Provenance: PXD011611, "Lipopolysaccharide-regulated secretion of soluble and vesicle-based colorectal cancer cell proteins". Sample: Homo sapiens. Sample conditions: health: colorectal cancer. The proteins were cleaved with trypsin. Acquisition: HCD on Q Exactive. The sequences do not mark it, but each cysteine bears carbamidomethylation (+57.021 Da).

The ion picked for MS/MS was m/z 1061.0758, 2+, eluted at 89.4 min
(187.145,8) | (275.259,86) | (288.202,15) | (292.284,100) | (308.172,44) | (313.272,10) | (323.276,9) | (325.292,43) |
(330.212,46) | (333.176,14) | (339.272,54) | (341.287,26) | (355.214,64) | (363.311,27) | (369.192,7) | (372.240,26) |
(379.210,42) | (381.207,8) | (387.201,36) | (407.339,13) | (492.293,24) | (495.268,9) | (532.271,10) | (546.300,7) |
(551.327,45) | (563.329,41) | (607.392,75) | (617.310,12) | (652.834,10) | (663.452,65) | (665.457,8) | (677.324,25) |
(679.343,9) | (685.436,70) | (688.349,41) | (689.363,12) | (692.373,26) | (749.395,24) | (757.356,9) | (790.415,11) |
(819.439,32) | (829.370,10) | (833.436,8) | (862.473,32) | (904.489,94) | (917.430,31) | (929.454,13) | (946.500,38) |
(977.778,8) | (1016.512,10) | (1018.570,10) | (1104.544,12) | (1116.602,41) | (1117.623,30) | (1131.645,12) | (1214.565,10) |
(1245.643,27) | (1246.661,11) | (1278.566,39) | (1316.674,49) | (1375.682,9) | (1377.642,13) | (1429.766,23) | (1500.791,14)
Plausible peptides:
#1 GQKVAHALAEGLGVIACIGEK, 0.98
Monoisotopic mass: 2120.1412 Da
Mass error: -2.0 ppm
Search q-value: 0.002
Protein: Triosephosphate isomerase (TPI1, P60174)
Protein's organism: Homo sapiens
Specificity: one end was not made by the enzyme
Order taken from the database: G1-K3, V4-A5, G11-L12, G13-V14, A16-I18, G19-K21
Fragment matches:
- 904.489: y18^2
- 1316.674: y13
- 308.172: internal VAH
- 379.210: internal VAHA
- 1116.602: y11
- 946.500: y9
- 819.439: y16^2
- 1245.643: y12
- 692.373: b7
- 677.324: y6
- 1429.766: y14
- 1500.791: y15
- 333.176: y3
- 790.415: y7